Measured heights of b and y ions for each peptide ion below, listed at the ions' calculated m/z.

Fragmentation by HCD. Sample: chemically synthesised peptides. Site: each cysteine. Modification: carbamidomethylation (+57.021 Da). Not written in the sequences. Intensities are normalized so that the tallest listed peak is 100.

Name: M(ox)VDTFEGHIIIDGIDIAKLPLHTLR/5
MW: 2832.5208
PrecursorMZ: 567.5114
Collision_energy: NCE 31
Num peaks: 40
175.119 13 y1
247.111 16 b2
263.658 14 y4 2+
288.203 6 y2
350.226 3 y9 3+
362.138 7 b3
368.727 16 y6 2+
387.920 8 y10 3+
389.251 22 y3
425.269 15 y7 2+
426.263 14 y11 3+
463.186 3 b4
467.192 7 b8 2+
482.965 4 y13 3+
489.316 16 y8 2+
521.307 4 y14 3+
523.734 6 b9 2+
524.835 41 y9 2+
526.310 21 y4
559.002 4 y15 3+
580.276 4 b10 2+
581.377 18 y10 2+
596.696 3 y16 3+
638.890 60 y11 2+
639.394 46 y5
662.340 5 b18 3+
695.432 4 y12 2+
699.084 3 y19 3+
722.842 5 b13 2+
723.943 15 y13 2+
736.446 100 y6
742.099 6 y20 3+
781.457 34 y14 2+
791.121 10 y21 3+
837.999 19 y15 2+
849.531 27 y7
894.541 11 y16 2+
977.625 11 y8
1046.461 3 b9
1048.663 8 y9

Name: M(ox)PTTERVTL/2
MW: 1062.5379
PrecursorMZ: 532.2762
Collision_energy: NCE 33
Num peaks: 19
132.102 24 y1
233.150 25 y2
245.095 43 b2
332.218 1 y3
346.143 4 b3
359.708 2 y6 2+
366.671 7 b6 2+
416.205 5 b7 2+
447.191 1 b4
458.759 36 y8 2+
466.729 10 b8 2+
488.319 18 y4
617.362 34 y5
718.409 82 y6
732.334 4 b6
819.457 100 y7
831.403 5 b7
916.510 78 y8
932.451 3 b8

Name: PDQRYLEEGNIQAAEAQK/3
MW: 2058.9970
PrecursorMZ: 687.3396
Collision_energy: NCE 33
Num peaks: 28
147.113 24 y1
213.087 23 b2
275.171 21 y2
330.659 6 b5 2+
346.208 42 y3
387.201 18 b6 2+
451.722 23 b7 2+
475.251 28 y4
497.247 18 b4
516.243 32 b8 2+
544.754 42 b9 2+
546.288 52 y5
601.775 69 b10 2+
617.325 100 y6
658.318 14 b11 2+
660.310 15 b5
745.384 83 y7
773.394 36 b6
793.384 5 b14 2+
858.468 19 y8
902.437 40 b7
981.979 7 y17 2+
1029.532 7 y10
1031.479 23 b8
1088.501 35 b9
1202.544 77 b10
1287.618 17 y12
1315.628 13 b11

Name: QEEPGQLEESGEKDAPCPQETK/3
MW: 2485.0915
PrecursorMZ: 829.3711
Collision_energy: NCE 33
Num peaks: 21
147.113 12 y1
248.160 28 y2
258.108 37 b2
377.203 12 y3
387.151 32 b3
587.282 10 y10 2+
602.314 65 y5
723.830 26 y13 2+
788.351 17 y14 2+
852.873 35 y15 2+
859.398 72 y7
909.415 47 y16 2+
930.435 38 y8
973.444 11 y17 2+
1001.955 29 y18 2+
1045.462 24 y9
1050.481 100 y19 2+
1115.002 13 y20 2+
1170.500 12 b21 2+
1173.557 20 y10
1359.621 12 y12

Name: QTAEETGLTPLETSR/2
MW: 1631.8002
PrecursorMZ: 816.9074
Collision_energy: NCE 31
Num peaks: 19
175.119 7 y1
230.114 23 b2
262.151 4 y2
301.151 7 b3
363.199 22 y3
430.193 7 b4
492.241 10 y4
559.236 4 b5
605.325 2 y5
702.378 100 y6
717.305 2 b7
803.426 62 y7
916.510 19 y8
973.531 77 y9
1074.579 78 y10
1203.622 37 y11
1332.664 25 y12
1403.701 32 y13
1504.749 3 y14

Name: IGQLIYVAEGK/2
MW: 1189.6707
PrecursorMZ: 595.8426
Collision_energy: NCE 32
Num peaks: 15
147.113 5 y1
171.113 18 b2
204.134 25 y2
299.171 98 b3
333.177 17 y3
404.214 49 y4
412.255 28 b4
503.282 35 y5
525.340 5 b5
666.346 100 y6
688.403 1 b6
779.430 86 y7
892.514 59 y8
1020.572 11 y9
1077.594 48 y10

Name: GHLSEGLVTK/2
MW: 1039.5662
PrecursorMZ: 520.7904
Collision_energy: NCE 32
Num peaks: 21
147.113 11 y1
195.088 100 b2
248.160 27 y2
308.172 25 b3
347.229 9 y3
347.680 1 b7 2+
367.208 1 y7 2+
395.204 3 b4
397.214 1 b8 2+
447.738 1 b9 2+
460.313 1 y4
492.280 11 y9 2+
517.334 7 y5
524.246 2 b5
581.268 4 b6
646.377 4 y6
694.352 12 b7
733.409 29 y7
793.420 6 b8
846.493 33 y8
894.468 1 b9

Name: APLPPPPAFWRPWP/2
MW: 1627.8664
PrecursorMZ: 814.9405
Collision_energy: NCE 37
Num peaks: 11
116.071 12 y1
169.097 65 b2
528.774 27 y8 2+
577.301 100 y9 2+
625.827 17 y10 2+
888.452 27 y6
959.489 26 y7
1056.541 89 y8
1153.594 86 y9
1250.647 69 y10
1347.700 25 y11

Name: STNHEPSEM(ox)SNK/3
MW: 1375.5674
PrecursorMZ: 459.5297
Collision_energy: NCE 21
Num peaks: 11
189.087 35 b2
333.646 12 b6 2+
348.188 17 y3
404.679 26 y7 2+
495.223 37 y4
515.201 14 b9 2+
569.231 24 b5
594.751 100 y10 2+
624.266 34 y5
645.275 27 y11 2+
711.298 18 y6

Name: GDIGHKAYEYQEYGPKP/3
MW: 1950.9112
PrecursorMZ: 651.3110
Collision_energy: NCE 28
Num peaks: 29
116.071 100 y1
171.113 50 y3 2+
286.140 18 b3
341.218 16 y3
343.161 14 b4
398.240 34 y4
421.711 16 b8 2+
480.220 25 b5
486.233 15 b9 2+
491.237 15 y8 2+
561.303 47 y5
567.764 23 b10 2+
608.315 21 b6
631.794 31 b11 2+
679.352 24 b7
690.346 72 y6
696.315 33 b12 2+
736.856 13 y12 2+
805.386 30 y13 2+
806.357 45 b14 2+
818.404 41 y7
833.897 57 y14 2+
842.416 26 b8
918.931 20 b16 2+
971.458 39 b9
981.468 45 y8
1110.510 11 y9
1134.521 15 b10
1611.707 14 b14

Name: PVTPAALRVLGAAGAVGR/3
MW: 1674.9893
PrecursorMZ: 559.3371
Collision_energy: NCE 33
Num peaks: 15
175.119 4 y1
197.128 27 b2
298.176 15 b3
459.267 3 y5
530.305 1 y6
570.354 2 y12 2+
601.342 1 y7
605.873 6 y13 2+
641.391 9 y14 2+
658.363 4 y8
689.917 100 y15 2+
740.441 80 y16 2+
771.447 2 y9
789.976 23 y17 2+
870.516 2 y10

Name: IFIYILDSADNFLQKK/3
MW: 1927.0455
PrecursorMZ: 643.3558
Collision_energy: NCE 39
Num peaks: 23
147.113 18 y1
261.160 100 b2
275.208 15 y2
374.244 8 b3
403.266 16 y3
446.748 2 y7 2+
482.267 2 y8 2+
516.350 15 y4
525.783 8 y9 2+
537.307 5 b4
583.296 8 y10 2+
639.838 12 y11 2+
663.419 6 y5
696.380 6 y12 2+
777.462 15 y6
777.912 3 y13 2+
834.454 2 y14 2+
892.489 11 y7
963.526 9 y8
1050.558 18 y9
1165.585 24 y10
1278.669 23 y11
1391.753 6 y12

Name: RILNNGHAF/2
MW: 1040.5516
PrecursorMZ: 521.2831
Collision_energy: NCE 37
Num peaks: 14
166.086 20 y1
237.123 3 y2
249.163 1 b4 2+
270.192 2 b2
306.185 5 b5 2+
334.696 3 b6 2+
374.182 4 y3
383.277 5 b3
403.225 21 b7 2+
438.744 4 b8 2+
497.319 12 b4
611.362 11 b5
668.384 100 b6
805.443 7 b7

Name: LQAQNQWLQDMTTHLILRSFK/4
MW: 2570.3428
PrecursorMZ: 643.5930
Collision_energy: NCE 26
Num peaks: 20
147.113 4 y1
242.150 23 b2
313.187 5 b3
441.246 8 b4
530.620 4 y13 3+
537.314 2 y4
555.289 5 b5
568.315 8 y14 3+
608.364 10 y10 2+
630.342 5 y15 3+
673.884 19 y11 2+
683.347 28 b6
731.398 43 y12 2+
777.407 12 y19 3+
795.427 100 y13 2+
809.086 4 b20 3+
851.969 73 y14 2+
869.426 17 b7
945.009 25 y15 2+
1066.059 9 y17 2+